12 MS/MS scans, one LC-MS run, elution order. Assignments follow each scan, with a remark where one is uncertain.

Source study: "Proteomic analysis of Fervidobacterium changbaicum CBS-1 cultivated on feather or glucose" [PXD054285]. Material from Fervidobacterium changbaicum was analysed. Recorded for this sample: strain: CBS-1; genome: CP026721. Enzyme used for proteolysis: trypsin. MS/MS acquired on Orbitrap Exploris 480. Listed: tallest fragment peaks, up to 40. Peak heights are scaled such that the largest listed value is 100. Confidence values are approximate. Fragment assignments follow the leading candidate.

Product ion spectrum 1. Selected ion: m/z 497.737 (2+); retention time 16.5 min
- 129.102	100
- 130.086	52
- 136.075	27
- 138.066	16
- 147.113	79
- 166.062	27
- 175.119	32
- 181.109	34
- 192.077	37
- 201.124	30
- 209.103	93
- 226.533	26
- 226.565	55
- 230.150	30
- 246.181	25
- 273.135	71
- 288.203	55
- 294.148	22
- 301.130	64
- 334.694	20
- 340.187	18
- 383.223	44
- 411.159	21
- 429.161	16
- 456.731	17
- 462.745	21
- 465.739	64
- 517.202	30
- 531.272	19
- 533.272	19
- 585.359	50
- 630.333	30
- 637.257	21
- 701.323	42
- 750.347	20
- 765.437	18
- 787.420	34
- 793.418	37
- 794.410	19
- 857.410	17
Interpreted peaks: 147.11 [y1 +K] | 294.15 [y2 +M(ox)] | 857.41 [y7] | 301.13 [b2 +HY] | 517.20 [b4 +TD] | 701.32 [b6 +LA] | 129.10 [y1-18] | 130.09 [y1-17] | 230.15 [y2-64] | 273.14 [a2] | 465.74 [prec-64^2] | 136.08 [Y immonium]
Ranked matches: {"HYTDLAM(ox)K": 0.99}
Theoretical neutral mass: 993.4590 Da | Share of listed intensity explained: 41% | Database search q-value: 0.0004 | Protein: Probable glycine dehydrogenase (decarboxylating) subunit 2 (gcvPB, A0ABX5QRC0) | Location: 51-58

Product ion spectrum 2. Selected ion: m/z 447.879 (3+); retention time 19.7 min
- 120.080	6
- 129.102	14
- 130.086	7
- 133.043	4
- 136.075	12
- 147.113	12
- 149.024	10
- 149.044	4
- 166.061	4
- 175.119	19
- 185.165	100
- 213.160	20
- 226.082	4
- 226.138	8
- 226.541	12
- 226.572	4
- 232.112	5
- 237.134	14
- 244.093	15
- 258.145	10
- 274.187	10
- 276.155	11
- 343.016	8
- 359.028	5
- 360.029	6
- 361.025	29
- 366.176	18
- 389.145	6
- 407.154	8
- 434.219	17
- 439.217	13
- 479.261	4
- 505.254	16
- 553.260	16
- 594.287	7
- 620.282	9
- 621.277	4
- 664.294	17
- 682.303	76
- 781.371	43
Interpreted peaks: 175.12 [y1 +R] | 274.19 [y2 +V] | 434.22 [y3 +C(cam)] | 505.25 [y4 +A] | 620.28 [y5 +D] | 237.13 [b2 +VH] | 366.18 [b3 +E] | 479.26 [b4 +I] | 594.29 [b5 +D] | 133.04 [C(cam) immonium]
Ranked matches: {"VHEIDQDAC(cam)VR": 0.99}
Theoretical neutral mass: 1340.6143 Da | Share of listed intensity explained: 19% | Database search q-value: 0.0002 | Protein: NADH-quinone oxidoreductase subunit NuoF (CBS1_03035, A0ABX5QRD5) | Location: 573-583

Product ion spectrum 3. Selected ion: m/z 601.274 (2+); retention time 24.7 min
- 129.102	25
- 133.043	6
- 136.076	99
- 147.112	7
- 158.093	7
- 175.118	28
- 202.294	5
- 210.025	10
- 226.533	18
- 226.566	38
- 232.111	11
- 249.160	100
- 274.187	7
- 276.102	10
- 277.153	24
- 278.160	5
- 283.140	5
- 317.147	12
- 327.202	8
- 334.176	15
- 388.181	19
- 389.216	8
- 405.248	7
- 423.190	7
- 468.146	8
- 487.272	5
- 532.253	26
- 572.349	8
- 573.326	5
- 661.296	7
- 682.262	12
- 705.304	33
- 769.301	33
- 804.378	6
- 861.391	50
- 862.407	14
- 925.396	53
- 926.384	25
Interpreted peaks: 147.11 [y1 +K] | 423.19 [y3 +M(ox)E] | 682.26 [y6 +SGD] | 769.30 [y7 +S] | 925.40 [y9 +GV] | 277.15 [b2 +YI] | 334.18 [b3 +G] | 926.38 [b9] | 129.10 [y1-18] | 705.30 [y7-64] | 861.39 [y9-64] | 249.16 [a2] | 136.08 [Y immonium]
Ranked matches: {"YIGVSSGDM(ox)EK": 0.99}
Theoretical neutral mass: 1200.5333 Da | Share of listed intensity explained: 63% | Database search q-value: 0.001 | Protein: Aspartyl/glutamyl-tRNA(Asn/Gln) amidotransferase subunit B (gatB, A0ABX5QSJ5) | Location: 183-193

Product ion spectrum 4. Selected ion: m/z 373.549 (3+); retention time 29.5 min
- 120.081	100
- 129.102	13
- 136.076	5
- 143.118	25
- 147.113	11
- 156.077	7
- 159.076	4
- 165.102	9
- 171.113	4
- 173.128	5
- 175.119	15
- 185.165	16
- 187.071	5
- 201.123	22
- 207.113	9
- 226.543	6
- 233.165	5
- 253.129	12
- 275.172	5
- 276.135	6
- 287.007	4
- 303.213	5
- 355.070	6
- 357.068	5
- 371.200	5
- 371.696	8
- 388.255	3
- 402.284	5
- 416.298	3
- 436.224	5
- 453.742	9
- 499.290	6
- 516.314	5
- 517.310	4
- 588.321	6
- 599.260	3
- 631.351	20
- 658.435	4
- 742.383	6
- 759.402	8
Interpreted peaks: 175.12 [y1 +R] | 303.21 [y2 +K] | 402.28 [y3 +V] | 517.31 [y4 +D] | 631.35 [y5 +N] | 759.40 [y6 +Q] | 453.74 [y7^2 +F] | 499.29 [y4-18] | 742.38 [y6-17] | 371.20 [y6-18^2] | 371.70 [y6-17^2] | 185.17 [a2] | 276.14 [internal FQ] | 120.08 [F immonium]
Ranked matches: {"VLFQNDVKR": 0.99}
Theoretical neutral mass: 1117.6244 Da | Share of listed intensity explained: 53% | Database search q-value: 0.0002 | Protein: ABC transporter permease (CBS1_02375, A0ABX5QQS1) | Location: 91-99

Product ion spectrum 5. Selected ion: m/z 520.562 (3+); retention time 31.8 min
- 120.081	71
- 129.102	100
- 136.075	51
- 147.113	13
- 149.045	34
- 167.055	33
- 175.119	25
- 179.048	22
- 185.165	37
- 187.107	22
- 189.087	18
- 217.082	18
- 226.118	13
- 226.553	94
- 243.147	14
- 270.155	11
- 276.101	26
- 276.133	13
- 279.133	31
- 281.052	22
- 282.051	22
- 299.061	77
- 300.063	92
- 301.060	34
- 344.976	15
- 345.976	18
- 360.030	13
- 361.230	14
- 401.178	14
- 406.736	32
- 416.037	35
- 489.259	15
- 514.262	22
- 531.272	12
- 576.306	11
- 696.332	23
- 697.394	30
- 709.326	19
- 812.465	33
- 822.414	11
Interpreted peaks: 147.11 [y1 +K] | 401.18 [b3 +DRE] | 514.26 [b4 +I] | 129.10 [y1-18] | 120.08 [F immonium]
Ranked matches: {"DREIFEEM(ox)EM(ox)AK": 0.90}
Theoretical neutral mass: 1558.6643 Da | Share of listed intensity explained: 18% | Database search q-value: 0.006 | Protein: Sodium:calcium antiporter (CBS1_09505, A0ABX5QU10) | Location: 155-166

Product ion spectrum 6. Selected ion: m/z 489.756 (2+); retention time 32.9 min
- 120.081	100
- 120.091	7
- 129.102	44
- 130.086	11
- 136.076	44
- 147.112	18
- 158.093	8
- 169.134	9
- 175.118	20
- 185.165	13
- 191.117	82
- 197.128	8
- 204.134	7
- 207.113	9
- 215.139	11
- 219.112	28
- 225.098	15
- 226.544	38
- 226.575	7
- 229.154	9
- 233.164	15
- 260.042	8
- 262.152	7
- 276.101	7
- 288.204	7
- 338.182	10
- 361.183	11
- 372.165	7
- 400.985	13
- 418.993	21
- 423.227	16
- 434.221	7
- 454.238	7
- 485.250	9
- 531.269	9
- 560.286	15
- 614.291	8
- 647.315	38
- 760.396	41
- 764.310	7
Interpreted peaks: 147.11 [y1 +K] | 423.23 [y3 +FE] | 560.29 [y4 +H] | 647.32 [y5 +S] | 760.40 [y6 +I] | 454.24 [y7^2 +F] | 219.11 [b2 +AF] | 129.10 [y1-18] | 130.09 [y1-17] | 191.12 [a2] | 225.10 [internal SH] | 338.18 [internal ISH] | 372.17 [internal SHF] | 485.25 [internal FISH] | 120.08 [F immonium]
Ranked matches: {"AFISHFEK": 0.99}
Theoretical neutral mass: 977.4971 Da | Share of listed intensity explained: 59% | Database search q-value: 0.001 | Protein: Uncharacterized protein (CBS1_10085, A0AAE5XDH5) | Location: 117-124

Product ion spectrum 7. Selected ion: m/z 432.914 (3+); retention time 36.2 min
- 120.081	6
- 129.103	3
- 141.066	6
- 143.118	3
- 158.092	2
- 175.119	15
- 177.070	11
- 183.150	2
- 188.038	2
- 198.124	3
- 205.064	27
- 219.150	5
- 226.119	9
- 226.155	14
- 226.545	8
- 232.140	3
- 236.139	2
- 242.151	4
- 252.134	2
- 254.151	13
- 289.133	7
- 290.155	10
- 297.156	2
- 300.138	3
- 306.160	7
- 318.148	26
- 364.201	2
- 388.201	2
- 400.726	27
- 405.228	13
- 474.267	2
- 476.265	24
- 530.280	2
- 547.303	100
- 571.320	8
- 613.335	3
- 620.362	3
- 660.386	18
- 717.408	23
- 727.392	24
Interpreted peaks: 175.12 [y1 +R] | 232.14 [y2 +G] | 474.27 [y4 +LE] | 571.32 [y5 +P] | 620.36 [y11^2] | 613.34 [b6] | 158.09 [y1-17] | 143.12 [a2]
Ranked matches: {"GLKGEQIPLEGR": 0.90}
Theoretical neutral mass: 1295.7197 Da | Share of listed intensity explained: 9% | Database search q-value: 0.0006 | Protein: HD domain-containing protein (CBS1_07205, A0ABX5QSQ5) | Location: 401-412
Another precursor seems to contribute: M(ox)GIAAVMR (2+, m/z 432.72): 205.06 [b2] | 306.16 [y2] | 318.15 [b3] | 405.23 [y3] | 476.27 [y4] | 547.30 [y5] | 660.39 [y6] | 717.41 [y7]

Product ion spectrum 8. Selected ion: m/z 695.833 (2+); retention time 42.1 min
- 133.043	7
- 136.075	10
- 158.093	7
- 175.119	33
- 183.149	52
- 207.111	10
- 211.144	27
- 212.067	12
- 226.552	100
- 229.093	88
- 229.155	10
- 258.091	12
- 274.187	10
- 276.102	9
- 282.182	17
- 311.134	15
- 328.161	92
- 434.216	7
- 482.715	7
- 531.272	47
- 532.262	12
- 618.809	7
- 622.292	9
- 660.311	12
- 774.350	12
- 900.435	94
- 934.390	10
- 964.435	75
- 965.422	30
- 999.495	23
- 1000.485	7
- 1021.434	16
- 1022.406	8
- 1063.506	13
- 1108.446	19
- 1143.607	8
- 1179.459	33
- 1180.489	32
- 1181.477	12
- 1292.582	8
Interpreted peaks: 175.12 [y1 +R] | 622.29 [y5] | 964.44 [y8 +PNM] | 482.72 [y8^2] | 1063.51 [y9 +V] | 532.26 [y9^2] | 229.09 [b2 +NN] | 328.16 [b3 +V] | 158.09 [y1-17] | 900.44 [y8-64] | 212.07 [b2-17] | 311.13 [b3-17]
Ranked matches: {"NNVVPNMNVM(ox)SR": 0.70, "NNVVPNM(ox)NVMSR": 0.20}
Positional isomers that this scan does not fully resolve.
Protein: ABC transporter permease (CBS1_02375, A0ABX5QQS1) | Location: 536-547

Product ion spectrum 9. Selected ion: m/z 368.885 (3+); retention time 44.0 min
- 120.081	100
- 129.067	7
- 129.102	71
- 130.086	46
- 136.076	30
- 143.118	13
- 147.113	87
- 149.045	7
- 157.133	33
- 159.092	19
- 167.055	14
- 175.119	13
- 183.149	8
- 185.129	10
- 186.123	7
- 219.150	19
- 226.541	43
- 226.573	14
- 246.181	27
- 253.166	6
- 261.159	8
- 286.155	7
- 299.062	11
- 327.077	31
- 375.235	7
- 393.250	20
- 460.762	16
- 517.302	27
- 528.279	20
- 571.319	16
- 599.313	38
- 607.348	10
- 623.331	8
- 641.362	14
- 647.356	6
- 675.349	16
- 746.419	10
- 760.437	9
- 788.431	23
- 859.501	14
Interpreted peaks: 147.11 [y1 +K] | 246.18 [y2 +V] | 393.25 [y3 +F] | 460.76 [y7^2] | 517.30 [y8^2 +L] | 185.13 [b2 +AL] | 599.31 [b5 +REE] | 129.10 [y1-18] | 130.09 [y1-17] | 746.42 [y6-18] | 157.13 [a2] | 571.32 [a5] | 261.16 [internal LF] | 528.28 [internal LREE] | 120.08 [F immonium]
Ranked matches: {"ALREELFVK": 0.60, "AIREELFVK": 0.35}
Leucine and isoleucine cannot be told apart here.

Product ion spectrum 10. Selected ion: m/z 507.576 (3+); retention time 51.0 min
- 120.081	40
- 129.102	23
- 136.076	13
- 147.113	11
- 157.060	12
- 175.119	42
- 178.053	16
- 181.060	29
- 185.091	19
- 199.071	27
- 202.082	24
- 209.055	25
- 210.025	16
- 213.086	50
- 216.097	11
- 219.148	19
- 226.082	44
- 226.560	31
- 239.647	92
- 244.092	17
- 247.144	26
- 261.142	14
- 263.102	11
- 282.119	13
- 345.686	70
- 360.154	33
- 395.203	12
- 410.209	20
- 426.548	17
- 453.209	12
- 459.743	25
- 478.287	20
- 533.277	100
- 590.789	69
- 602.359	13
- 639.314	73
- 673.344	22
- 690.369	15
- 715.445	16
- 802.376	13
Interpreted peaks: 175.12 [y1 +R] | 478.29 [y3 +FR] | 239.65 [y3^2] | 690.37 [y5 +PD] | 345.69 [y5^2] | 410.21 [y6^2 +E] | 459.74 [y7^2 +V] | 533.28 [y8^2 +F] | 590.79 [y9^2 +D] | 639.31 [y10^2 +P] | 426.55 [y10^3] | 244.09 [b2 +EN] | 673.34 [y5-17] | 802.38 [y6-17] | 226.08 [b2-18] | 216.10 [a2] | 185.09 [internal PD-28] | 213.09 [internal PD] | 219.15 [internal FV-28] | 247.14 [internal FV] | 263.10 [internal DF] | 360.15 [internal PDF] | 120.08 [F immonium]
Ranked matches: {"ENPDFVEPDFRR": 0.99}
Theoretical neutral mass: 1519.7056 Da | Share of listed intensity explained: 73% | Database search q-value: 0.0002 | Protein: Methionine--tRNA ligase (metG, A0ABX5QQR1) | Location: 180-191

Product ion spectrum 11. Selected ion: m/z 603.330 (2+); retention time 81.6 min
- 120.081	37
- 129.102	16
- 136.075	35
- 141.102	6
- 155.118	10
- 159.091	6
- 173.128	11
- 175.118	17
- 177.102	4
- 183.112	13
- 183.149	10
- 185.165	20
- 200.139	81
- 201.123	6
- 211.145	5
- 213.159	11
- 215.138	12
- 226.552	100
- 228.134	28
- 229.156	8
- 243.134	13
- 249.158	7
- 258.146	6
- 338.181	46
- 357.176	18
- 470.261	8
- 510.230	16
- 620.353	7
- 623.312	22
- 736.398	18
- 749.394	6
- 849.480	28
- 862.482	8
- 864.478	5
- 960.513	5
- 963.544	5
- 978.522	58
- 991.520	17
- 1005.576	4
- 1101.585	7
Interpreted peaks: 175.12 [y1 +R] | 338.18 [y2 +Y] | 510.23 [y4 +GD] | 623.31 [y5 +L] | 736.40 [y6 +L] | 849.48 [y7 +L] | 978.52 [y8 +E] | 228.13 [b2 +NI] | 357.18 [b3 +E] | 470.26 [b4 +L] | 960.51 [y8-18] | 200.14 [a2] | 215.14 [internal IE-28] | 243.13 [internal IE] | 136.08 [Y immonium]
Ranked matches: {"NIELLLGDYR": 0.99}
Theoretical neutral mass: 1204.6452 Da | Share of listed intensity explained: 55% | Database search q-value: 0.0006 | Protein: MATE family efflux transporter (CBS1_09495, A0ABX5QTZ3) | Location: 8-17

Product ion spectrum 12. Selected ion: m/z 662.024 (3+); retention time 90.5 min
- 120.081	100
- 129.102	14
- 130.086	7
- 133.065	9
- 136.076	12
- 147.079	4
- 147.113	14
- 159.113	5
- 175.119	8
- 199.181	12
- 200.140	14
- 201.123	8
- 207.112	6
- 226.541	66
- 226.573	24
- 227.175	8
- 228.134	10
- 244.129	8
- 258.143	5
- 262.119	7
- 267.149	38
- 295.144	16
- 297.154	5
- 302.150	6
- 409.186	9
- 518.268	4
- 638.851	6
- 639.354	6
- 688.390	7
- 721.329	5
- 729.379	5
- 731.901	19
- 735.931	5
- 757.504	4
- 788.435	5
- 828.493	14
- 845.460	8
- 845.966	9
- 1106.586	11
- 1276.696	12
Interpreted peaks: 147.11 [y1 +K] | 1106.59 [y9] | 1276.70 [y11 +GI] | 638.85 [y11^2] | 688.39 [y12^2 +V] | 731.90 [y13^2 +S] | 788.44 [y14^2 +I] | 845.46 [y15^2 +N] | 295.14 [b2 +FF] | 409.19 [b3 +N] | 129.10 [y1-18] | 130.09 [y1-17] | 267.15 [a2] | 199.18 [internal LL-28] | 200.14 [internal NI-28] | 201.12 [internal IS] | 227.18 [internal LL] | 228.13 [internal NI] | 244.13 [internal SVG] | 262.12 [internal FN] | 120.08 [F immonium] | 639.35 [y11^2 iso1] | 845.97 [y15^2 iso1]
Ranked matches: {"FFNISVGITMSREELLK": 0.90}
Theoretical neutral mass: 1983.0499 Da | Share of listed intensity explained: 65% | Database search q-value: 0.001 | Protein: Vitamin B12-dependent ribonucleotide reductase (CBS1_01785, A0ABX5QQ49) | Location: 249-265